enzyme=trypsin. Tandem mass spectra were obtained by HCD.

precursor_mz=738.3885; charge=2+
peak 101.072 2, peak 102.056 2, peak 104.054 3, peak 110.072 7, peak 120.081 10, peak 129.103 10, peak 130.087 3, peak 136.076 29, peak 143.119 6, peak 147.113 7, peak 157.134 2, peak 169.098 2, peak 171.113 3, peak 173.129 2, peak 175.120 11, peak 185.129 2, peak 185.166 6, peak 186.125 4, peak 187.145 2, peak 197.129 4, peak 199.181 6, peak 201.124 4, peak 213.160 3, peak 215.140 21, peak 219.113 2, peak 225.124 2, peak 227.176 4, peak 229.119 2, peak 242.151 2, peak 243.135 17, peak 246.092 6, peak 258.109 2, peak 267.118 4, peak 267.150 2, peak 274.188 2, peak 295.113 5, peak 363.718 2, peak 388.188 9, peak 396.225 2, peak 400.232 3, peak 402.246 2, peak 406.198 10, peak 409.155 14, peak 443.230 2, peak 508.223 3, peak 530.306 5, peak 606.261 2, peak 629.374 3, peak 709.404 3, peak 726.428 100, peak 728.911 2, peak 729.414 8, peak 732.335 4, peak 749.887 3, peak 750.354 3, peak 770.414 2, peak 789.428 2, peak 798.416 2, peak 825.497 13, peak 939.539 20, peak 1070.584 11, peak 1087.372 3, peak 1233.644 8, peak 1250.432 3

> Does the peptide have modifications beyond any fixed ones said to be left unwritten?
No, none.

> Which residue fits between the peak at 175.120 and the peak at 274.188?
They sit 99.068 apart, and that matches valine (V) (residue mass 99.068).

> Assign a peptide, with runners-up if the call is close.
EIYMNVPVGAAGVR
Assignment confidence: near certain
Other contenders: none in contention

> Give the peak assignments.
{"a1": 102.056, "immonium M": 104.054, "immonium Y": 136.076, "y1": 175.120, "internal-VP": 197.129, "a2": 215.140, "b2-H2O": 225.124, "b2": 243.135, "internal-MN": 246.092, "internal-YM-CO": 267.118, "y2": 274.188, "internal-YM": 295.113, "y8^2": 363.718, "b3-H2O": 388.188, "internal-PVGAA": 396.225, "y4": 402.246, "b3": 406.198, "internal-YMN": 409.155, "internal-YMNV": 508.223, "y6": 530.306, "y7": 629.374, "y8-NH3": 709.404, "y8": 726.428, "b6-H2O": 732.335, "b6": 750.354, "y9": 825.497, "y10": 939.539, "y11": 1070.584, "y12": 1233.644}

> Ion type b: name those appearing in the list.
b2, b3 and b6.

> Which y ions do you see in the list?
y1, y2, y4, y6, y7, y8, y9, y10, y11 and y12.

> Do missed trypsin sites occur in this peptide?
None present.

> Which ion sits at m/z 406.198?
What appears at m/z 406.198 is b3, namely the first 3 residues (EIY), charge 1+.